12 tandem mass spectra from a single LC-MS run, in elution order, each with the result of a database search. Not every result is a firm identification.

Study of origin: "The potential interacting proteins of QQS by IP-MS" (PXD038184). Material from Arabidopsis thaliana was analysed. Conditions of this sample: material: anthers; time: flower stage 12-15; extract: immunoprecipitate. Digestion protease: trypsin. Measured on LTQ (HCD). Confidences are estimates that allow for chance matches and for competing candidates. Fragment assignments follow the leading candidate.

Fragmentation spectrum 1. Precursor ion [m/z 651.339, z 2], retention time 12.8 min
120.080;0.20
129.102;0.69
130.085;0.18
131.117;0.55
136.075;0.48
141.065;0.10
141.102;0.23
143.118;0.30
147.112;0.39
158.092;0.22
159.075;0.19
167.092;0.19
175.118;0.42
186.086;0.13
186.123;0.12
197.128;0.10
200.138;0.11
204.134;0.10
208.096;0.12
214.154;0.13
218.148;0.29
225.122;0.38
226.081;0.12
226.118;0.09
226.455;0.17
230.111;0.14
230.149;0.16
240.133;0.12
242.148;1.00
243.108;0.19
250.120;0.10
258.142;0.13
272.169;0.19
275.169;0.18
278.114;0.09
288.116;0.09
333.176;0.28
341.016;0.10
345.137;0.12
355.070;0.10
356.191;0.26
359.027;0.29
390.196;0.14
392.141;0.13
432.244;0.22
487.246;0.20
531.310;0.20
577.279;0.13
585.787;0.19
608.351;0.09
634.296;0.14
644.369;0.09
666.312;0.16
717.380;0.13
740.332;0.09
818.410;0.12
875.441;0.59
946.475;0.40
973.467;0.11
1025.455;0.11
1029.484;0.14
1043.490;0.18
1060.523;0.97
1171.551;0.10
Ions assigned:
147.112	y1
218.148	y2
333.176	y3
432.244	y4
531.310	y5
717.380	y6
818.410	y7
875.441	y8
946.475	y9
1060.523	y10
242.148	b2
356.191	b3
129.102	y1-H2O
130.085	y1-NH3
200.138	y2-H2O
1043.490	y10-NH3
1171.551	y11-NH3
585.787	y11-H2O++
225.122	b2-NH3
214.154	a2
141.065	int. GT-H2O
158.092	int. NA-CO
159.075	int. GT
186.086	int. NA
230.111	int. AGT
243.108	int. QN
288.116	int. TE(+57.02)
345.137	int. GTE(+57.02)
Candidate peptides:
1. IQNAGTE(+57.02)VVDAK (90%)
Explained intensity: 56%
Bonds covered: 10 of 11
Neutral mass: 1300.663 Da

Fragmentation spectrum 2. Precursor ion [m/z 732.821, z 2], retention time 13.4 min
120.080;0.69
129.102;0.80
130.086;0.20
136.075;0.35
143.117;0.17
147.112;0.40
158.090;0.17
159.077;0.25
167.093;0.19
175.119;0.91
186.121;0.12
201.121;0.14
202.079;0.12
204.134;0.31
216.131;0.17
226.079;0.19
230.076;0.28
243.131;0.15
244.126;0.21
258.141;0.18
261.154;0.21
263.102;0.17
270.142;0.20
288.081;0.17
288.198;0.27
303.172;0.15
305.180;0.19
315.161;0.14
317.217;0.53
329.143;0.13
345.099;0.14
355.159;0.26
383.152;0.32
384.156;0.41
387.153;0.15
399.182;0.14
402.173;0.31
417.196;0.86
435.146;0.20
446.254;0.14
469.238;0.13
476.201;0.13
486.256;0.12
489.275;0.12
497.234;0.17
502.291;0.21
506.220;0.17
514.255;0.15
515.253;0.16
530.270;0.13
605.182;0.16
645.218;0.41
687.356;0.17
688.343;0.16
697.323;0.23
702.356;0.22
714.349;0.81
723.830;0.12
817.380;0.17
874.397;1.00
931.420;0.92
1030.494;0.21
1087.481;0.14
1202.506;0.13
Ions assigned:
175.119	y1
303.172	y2
702.356	y5
817.380	y6
874.397	y7
931.420	y8
1030.494	y9
263.102	b2
435.146	b4
158.090	y1-NH3
230.076	int. GGD
288.081	int. DDG
329.143	int. DGVG
387.153	int. DDGV
120.080	imm F
Candidate peptides:
1. FDDGVGGDNE(+57.02)VQR (70%)
2. something else (30%)
Neutral mass: 1463.627 Da

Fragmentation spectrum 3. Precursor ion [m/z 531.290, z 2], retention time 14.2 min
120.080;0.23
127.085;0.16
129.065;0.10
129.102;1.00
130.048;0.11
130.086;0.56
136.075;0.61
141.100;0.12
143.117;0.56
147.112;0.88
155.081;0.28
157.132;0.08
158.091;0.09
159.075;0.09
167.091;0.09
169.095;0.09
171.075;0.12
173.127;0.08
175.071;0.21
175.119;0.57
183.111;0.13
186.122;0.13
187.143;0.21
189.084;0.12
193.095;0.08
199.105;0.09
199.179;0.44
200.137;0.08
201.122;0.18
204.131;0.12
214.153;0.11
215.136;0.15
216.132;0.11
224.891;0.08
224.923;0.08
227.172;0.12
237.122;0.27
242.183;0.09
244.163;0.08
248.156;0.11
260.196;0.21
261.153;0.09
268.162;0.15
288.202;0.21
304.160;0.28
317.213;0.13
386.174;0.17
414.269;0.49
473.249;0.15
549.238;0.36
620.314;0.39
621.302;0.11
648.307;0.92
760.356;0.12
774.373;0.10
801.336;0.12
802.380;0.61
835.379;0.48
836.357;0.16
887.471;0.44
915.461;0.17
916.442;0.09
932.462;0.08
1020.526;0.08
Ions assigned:
147.112	y1
260.196	y2
317.213	y3
414.269	y4
386.174	b3
549.238	b4
648.307	b5
802.380	b7
915.461	b8
129.102	y1-H2O
130.086	y1-NH3
620.314	a5
887.471	a8
268.162	int. PGL
136.075	imm Y
Candidate peptides:
1. RGD(+57.02)YVPGLK (45%)
2. (+57.02)-RGDYVPGLK (25%)
3. something else (30%)
Neutral mass: 1060.565 Da

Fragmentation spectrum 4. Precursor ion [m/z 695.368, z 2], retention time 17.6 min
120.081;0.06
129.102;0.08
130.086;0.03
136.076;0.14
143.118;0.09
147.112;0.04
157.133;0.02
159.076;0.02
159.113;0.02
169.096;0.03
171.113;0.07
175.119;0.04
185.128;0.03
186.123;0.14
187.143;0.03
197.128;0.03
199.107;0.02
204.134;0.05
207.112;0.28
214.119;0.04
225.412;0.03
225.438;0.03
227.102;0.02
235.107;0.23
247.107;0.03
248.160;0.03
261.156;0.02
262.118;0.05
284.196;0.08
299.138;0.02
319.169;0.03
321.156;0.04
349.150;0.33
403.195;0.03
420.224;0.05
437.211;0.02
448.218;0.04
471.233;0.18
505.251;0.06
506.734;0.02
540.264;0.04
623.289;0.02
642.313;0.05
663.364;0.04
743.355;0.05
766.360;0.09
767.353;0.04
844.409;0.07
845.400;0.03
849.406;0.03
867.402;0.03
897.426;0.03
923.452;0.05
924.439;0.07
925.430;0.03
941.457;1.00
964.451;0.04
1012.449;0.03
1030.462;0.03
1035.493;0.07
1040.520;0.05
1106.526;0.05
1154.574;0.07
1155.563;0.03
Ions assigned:
147.112	y1
204.134	y2
663.364	y7
964.451	y9
1035.493	y10
1106.526	y11
171.113	b2
284.196	b3
129.102	y1-H2O
130.086	y1-NH3
186.123	y2-H2O
897.426	b9-H2O
143.118	a2
Candidate peptides:
1. GILAAD(+57.02)ESTGTIGK (20%)
2. GILAADE(+57.02)STGTIGK (20%)
3. something else (60%)
Neutral mass: 1388.721 Da

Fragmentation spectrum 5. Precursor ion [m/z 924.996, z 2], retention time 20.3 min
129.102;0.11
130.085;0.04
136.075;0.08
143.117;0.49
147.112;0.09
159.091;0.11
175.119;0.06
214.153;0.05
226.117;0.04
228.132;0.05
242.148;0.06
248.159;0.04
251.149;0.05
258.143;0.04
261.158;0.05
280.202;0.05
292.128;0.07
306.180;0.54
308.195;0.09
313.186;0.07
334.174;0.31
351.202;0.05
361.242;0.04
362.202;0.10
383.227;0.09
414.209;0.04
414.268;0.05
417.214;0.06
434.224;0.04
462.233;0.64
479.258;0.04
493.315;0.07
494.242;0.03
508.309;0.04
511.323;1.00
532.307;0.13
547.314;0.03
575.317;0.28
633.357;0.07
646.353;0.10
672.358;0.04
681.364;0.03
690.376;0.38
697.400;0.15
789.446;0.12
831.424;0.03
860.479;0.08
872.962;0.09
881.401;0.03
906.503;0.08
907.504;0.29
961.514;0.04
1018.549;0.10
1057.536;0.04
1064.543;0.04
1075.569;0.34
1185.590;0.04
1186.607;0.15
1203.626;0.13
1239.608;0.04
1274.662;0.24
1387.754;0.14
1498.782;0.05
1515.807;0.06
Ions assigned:
147.112	y1
248.159	y2
362.202	y3
532.307	y5
633.357	y6
690.376	y7
789.446	y8
860.479	y9
1018.549	y11
1075.569	y12
1203.626	y13
1274.662	y14
1387.754	y15
1515.807	y16
334.174	b2
462.233	b3
575.317	b4
646.353	b5
831.424	b7
129.102	y1-H2O
130.085	y1-NH3
672.358	y7-H2O
1186.607	y13-NH3
1498.782	y16-NH3
143.117	a1
306.180	a2
214.153	int. QL-CO
228.132	int. LN
242.148	int. QL
258.143	int. VGT
292.128	int. YQ
313.186	int. QLA
136.075	imm Y
Candidate peptides:
1. (+57.02)-LYQLAQGGTAVGTGLNTK (50%)
2. (+57.02)-IYQLAQGGTAVGTGLNTK (20%)
3. something else (30%)
Neutral mass: 1847.977 Da

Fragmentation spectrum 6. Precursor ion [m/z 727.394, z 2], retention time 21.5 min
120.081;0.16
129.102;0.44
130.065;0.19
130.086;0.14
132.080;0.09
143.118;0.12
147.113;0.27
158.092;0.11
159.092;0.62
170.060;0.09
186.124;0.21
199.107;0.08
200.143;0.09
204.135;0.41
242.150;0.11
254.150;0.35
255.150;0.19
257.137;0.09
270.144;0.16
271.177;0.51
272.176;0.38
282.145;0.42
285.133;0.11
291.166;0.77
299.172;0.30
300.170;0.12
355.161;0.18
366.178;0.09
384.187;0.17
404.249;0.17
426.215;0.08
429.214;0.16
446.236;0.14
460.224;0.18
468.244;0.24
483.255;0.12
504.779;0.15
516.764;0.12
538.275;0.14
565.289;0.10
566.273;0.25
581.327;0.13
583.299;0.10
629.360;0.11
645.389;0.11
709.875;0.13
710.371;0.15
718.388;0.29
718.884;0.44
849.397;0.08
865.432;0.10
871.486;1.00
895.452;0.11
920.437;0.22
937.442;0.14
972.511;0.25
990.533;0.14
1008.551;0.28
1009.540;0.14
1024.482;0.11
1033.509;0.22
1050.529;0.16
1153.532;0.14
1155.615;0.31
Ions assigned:
147.113	y1
204.135	y2
291.166	y3
404.249	y4
645.389	y6
871.486	y8
1008.551	y9
504.779	y9++
1155.615	y10
299.172	b2
446.236	b3
583.299	b4
937.442	b7
1050.529	b8
129.102	y1-H2O
130.086	y1-NH3
186.124	y2-H2O
990.533	y9-H2O
282.145	b2-NH3
429.214	b3-NH3
565.289	b4-H2O
566.273	b4-NH3
920.437	b7-NH3
460.224	b7-H2O++
1033.509	b8-NH3
516.764	b8-H2O++
158.092	a1
271.177	a2
718.388	precursor-H2O++
718.884	precursor-NH3++
242.150	int. QL
285.133	int. FH
355.161	int. PEQ
468.244	int. PEQL
581.327	int. PEQLI
120.081	imm F
Candidate peptides:
1. (+57.02)-QLFHPEQLISGK (30%)
2. something else (70%)
Neutral mass: 1452.773 Da

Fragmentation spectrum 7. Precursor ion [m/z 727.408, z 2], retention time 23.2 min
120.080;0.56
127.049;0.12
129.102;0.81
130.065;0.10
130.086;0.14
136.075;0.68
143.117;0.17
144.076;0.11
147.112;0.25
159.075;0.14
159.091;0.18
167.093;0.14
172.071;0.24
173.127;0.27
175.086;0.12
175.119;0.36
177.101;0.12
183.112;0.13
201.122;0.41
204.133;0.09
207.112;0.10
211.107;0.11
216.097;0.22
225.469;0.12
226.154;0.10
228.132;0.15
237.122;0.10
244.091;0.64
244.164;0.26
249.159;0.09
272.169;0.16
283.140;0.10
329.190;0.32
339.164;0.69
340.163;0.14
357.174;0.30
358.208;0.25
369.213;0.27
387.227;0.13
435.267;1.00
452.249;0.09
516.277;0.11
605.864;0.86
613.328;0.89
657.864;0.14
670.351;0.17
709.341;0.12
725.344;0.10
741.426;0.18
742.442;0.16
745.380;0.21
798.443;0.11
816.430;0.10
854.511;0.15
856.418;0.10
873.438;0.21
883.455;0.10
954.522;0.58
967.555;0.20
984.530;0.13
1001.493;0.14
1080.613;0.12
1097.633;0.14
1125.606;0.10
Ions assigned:
175.119	y1
329.190	y3
435.267	y8++
1097.633	y10
605.864	y11++
244.091	b2
357.174	b3
1125.606	b10
1080.613	y10-NH3
339.164	b3-H2O
452.249	b4-H2O
725.344	b7-H2O
216.097	a2
Candidate peptides:
1. AD(+57.02)ILDSALLRPGR (25%)
2. (+57.02)-ADILDSALLRPGR (15%)
3. something else (60%)
Neutral mass: 1452.801 Da

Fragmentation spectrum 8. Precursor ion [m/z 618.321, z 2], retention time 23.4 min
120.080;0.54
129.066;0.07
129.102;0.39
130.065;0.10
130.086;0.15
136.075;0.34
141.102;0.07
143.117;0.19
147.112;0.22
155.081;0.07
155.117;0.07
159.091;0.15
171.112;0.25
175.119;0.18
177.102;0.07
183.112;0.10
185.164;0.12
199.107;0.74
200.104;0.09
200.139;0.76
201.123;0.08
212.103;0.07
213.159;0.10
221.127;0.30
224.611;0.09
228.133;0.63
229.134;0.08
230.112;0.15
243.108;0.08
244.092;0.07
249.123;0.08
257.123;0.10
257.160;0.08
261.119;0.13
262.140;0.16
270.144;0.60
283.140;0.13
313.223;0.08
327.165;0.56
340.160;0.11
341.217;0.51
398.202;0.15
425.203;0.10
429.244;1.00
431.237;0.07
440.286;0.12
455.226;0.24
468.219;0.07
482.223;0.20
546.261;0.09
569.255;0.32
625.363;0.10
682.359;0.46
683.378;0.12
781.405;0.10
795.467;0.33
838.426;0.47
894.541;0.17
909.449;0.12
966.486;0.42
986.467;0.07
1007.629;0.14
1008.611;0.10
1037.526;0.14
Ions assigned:
147.112	y1
262.140	y2
425.203	y3
482.223	y4
569.255	y5
781.405	y7
838.426	y8
966.486	y10
1037.526	y11
199.107	b2
270.144	b3
327.165	b4
398.202	b5
455.226	b6
129.102	y1-H2O
130.086	y1-NH3
171.112	a2
200.104	int. AGA
228.133	int. VAG
257.123	int. AGAG
341.217	int. AGVL
136.075	imm Y
Candidate peptides:
1. (+27.99)-AVAGAGVLSGYDK (90%)
Explained intensity: 49%
Bonds covered: 10 of 12
Organism: Arabidopsis thaliana
Neutral mass: 1234.627 Da

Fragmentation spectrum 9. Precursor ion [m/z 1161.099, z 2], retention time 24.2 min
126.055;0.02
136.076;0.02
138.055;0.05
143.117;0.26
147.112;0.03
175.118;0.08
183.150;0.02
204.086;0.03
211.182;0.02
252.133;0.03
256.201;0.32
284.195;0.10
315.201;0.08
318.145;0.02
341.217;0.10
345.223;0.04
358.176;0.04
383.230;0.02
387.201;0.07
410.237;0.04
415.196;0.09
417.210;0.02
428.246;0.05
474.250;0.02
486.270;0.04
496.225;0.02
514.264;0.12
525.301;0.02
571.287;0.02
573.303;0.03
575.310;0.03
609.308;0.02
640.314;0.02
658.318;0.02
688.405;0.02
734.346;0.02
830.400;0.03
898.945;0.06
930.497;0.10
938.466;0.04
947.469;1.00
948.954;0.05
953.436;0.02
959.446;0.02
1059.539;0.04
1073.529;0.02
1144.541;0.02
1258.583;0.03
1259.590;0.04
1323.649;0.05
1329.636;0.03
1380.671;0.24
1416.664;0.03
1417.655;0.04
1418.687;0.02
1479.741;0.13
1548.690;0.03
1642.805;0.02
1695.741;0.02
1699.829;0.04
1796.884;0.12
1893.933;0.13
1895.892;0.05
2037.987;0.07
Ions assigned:
175.118	y1
345.223	y3
575.310	y5
930.497	y9
1059.539	y10
1323.649	y12
1380.671	y13
1479.741	y14
1642.805	y15
1699.829	y16
1796.884	y17
898.945	y17++
1893.933	y18
947.469	y18++
2037.987	y20
284.195	b2
341.217	b3
428.246	b4
525.301	b5
938.466	y18-H2O++
410.237	b4-H2O
143.117	a1
256.201	a2
252.133	int. PPG
318.145	int. PGY
415.196	int. PPGY
417.210	int. PGYV
514.264	int. PPGYV
571.287	int. PPGYVG
136.076	imm Y
Candidate peptides:
1. (+57.02)-LIGSPPGYVGYTEGGQLTEAVR (65%)
2. something else (35%)
Neutral mass: 2320.183 Da

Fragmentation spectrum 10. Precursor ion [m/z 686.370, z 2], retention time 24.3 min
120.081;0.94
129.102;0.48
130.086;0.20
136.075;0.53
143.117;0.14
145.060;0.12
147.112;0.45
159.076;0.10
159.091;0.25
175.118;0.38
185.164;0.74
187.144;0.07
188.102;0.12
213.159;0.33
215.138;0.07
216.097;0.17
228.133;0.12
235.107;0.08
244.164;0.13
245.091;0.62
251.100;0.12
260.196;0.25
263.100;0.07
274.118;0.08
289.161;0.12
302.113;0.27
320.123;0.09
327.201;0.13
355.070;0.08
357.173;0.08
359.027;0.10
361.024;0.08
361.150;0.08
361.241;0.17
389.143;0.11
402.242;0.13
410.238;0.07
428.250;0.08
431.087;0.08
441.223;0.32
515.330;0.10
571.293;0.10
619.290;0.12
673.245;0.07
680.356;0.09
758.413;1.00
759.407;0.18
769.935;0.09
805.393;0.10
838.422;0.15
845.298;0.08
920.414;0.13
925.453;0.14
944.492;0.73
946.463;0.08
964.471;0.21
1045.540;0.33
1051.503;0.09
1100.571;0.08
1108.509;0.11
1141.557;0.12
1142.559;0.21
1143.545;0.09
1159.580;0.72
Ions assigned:
175.118	y1
289.161	y2
402.242	y3
515.330	y4
758.413	y6
944.492	y7
1045.540	y8
1159.580	y9
213.159	b2
327.201	b3
428.250	b4
1142.559	y9-NH3
571.293	y9-H2O++
410.238	b4-H2O
185.164	a2
188.102	int. NT-CO
216.097	int. NT
228.133	int. IN
357.173	int. AD(+57.02)I
159.091	imm W
Candidate peptides:
1. VINTWAD(+57.02)IINR (75%)
2. something else (25%)
Neutral mass: 1370.725 Da

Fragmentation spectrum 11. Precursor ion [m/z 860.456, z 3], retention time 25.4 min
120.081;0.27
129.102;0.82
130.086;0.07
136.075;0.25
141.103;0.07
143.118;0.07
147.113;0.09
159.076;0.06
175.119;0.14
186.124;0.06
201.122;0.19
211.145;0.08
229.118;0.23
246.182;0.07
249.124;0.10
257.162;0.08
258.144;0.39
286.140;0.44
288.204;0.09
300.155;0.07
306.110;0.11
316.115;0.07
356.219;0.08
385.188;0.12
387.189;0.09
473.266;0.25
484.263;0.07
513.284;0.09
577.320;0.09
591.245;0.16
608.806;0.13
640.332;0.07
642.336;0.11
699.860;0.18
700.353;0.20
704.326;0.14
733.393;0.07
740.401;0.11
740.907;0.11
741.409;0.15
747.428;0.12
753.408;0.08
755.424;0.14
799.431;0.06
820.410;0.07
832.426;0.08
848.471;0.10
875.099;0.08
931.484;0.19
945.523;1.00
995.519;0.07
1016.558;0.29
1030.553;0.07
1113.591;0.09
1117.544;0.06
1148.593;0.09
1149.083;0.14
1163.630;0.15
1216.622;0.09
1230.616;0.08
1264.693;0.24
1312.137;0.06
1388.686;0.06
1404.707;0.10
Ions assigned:
147.113	y1
246.182	y2
577.320	y5
747.428	y7
848.471	y8
945.523	y9
473.266	y9++
1016.558	y10
1163.630	y11
1264.693	y12
286.140	b2
387.189	b3
591.245	b5
704.326	b6
832.426	b7
1117.544	b10
1216.622	b11
608.806	b11++
130.086	y1-NH3
640.332	b6-CH4SO
699.860	b13-H2O++
700.353	b13-NH3++
129.102	a1
258.144	a2
159.076	int. TG
201.122	int. VT
229.118	int. EV
249.124	int. TF
306.110	int. TGM(+15.99)
385.188	int. PGMV
484.263	int. PGMVV
120.081	imm F
Candidate peptides:
1. (+57.02)-VETGM(+15.99)IKPGMVVTFAPTGLTTEVK (55%)
2. VE(+57.02)TGM(+15.99)IKPGMVVTFAPTGLTTEVK (15%)
3. something else (30%)
Neutral mass: 2578.346 Da

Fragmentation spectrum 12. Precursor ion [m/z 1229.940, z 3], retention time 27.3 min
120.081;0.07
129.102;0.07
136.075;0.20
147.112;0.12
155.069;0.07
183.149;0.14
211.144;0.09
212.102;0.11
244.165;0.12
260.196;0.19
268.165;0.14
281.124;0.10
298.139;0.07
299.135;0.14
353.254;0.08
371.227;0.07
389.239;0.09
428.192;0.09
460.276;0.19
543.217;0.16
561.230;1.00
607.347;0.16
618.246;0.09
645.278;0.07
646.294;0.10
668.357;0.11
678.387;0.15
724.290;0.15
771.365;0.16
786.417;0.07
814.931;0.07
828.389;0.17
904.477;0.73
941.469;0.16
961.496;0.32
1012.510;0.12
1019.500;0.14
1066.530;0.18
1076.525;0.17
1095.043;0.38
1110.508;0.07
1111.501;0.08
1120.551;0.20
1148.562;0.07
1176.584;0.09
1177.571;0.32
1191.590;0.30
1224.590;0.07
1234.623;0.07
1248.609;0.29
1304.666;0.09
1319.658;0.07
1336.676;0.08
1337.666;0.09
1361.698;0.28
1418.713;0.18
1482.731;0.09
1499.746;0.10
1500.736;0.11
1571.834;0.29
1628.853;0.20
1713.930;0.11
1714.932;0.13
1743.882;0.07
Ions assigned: nothing assigned
Candidate peptides: unknown
Neutral mass: 3686.798 Da